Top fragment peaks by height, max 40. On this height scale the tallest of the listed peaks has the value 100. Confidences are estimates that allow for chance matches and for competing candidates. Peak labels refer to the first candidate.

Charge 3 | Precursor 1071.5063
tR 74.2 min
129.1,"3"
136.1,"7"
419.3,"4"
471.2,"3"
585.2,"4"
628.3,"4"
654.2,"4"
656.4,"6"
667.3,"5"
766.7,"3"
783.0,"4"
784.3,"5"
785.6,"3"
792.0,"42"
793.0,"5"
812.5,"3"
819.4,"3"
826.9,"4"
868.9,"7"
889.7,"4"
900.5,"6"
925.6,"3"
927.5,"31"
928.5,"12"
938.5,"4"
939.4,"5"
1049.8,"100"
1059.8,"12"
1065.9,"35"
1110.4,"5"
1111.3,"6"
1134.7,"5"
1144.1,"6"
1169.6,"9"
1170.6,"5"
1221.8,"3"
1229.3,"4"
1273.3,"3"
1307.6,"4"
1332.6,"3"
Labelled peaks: {"129.1": "y1-H2O", "136.1": "Imm-Y", "419.3": "y5", "656.4": "b6", "667.3": "y7", "783.0": "y15-H2O++", "792.0": "y15++", "812.5": "y8-H2O", "889.7": "b15++", "900.5": "b8", "927.5": "y9", "928.5": "y9 isotope", "1065.9": "prec-H2O+++", "1134.7": "b20-H2O++", "1169.6": "b11", "1170.6": "b11 isotope", "1307.6": "y13", "1332.6": "b12"}
Peptide candidates: {"ISRVEAEDLGVYYC[+31.9898]FQGSHVPYTFGGGTK": "long shot"}
Measured neutral mass: 3211.497 Da

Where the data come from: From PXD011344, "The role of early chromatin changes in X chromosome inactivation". Sample organism: Mus musculus. The sample: strain: TX1072 female embryonic stem cell line or derived clone; material: embryonic stem cell nuclear extract; extract: anti-FLAG immunoprecipitation, on-bead digest. The peptides come from proteins digested with trypsin. The peptide ions were fragmented by HCD; the mass spectrometer was Orbitrap Fusion. Fragment masses are of low resolution, good to about 0.5 m/z.